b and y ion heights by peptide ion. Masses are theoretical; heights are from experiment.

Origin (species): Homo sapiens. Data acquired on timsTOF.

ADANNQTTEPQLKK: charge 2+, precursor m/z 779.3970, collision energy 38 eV
258.1085	19	b3
275.2078	19	y2
372.1514	21	b4
388.2918	10	y3
486.1943	37	b5
516.3504	10	y4
613.4032	100	y5
614.2529	13	b6
715.3005	21	b7
742.4457	22	y6
816.3483	6	b8
843.4935	25	y7
944.5411	35	y8
945.3908	11	b9
1072.5997	13	y9
1170.5022	11	b11
1186.6426	19	y10
1283.5862	15	b12
1300.6855	11	y11

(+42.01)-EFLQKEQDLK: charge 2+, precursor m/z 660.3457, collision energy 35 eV
260.1969	62	y2
375.2238	100	y3
432.2129	49	b3
760.4199	41	y6
888.4785	65	y7
945.4677	49	b7
1001.5626	29	y8
1060.4945	49	b8
1173.5786	45	b9

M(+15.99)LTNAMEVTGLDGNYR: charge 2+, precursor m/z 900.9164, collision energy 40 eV
362.1744	62	b3
452.2252	92	y3
476.2173	37	b4
509.2467	45	y4
547.2545	55	b5
624.2736	45	y5
737.3577	100	y6
794.3792	49	y7
807.3375	39	b7
895.4268	58	y8
906.4059	51	b8
994.4952	45	y9
1064.4751	40	b10
1123.5378	31	y10
1177.5592	28	b11
1254.5784	27	y11
1325.6155	20	y12
1540.7061	54	y14

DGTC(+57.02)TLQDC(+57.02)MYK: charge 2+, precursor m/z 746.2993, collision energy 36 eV
310.1761	44	y2
441.2166	18	y3
535.1817	37	b5
601.2473	100	y4
716.2742	33	y5
844.3328	33	y6
957.4169	30	y7
1058.4645	26	y8
1218.4952	41	y9

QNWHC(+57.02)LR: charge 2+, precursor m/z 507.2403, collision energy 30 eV
243.1088	31	b2
288.2030	23	y2
448.2337	71	y3
566.2470	31	b4
585.2926	100	y4
726.2776	10	b5
771.3719	9	y5
839.3617	19	b6
885.4148	17	y6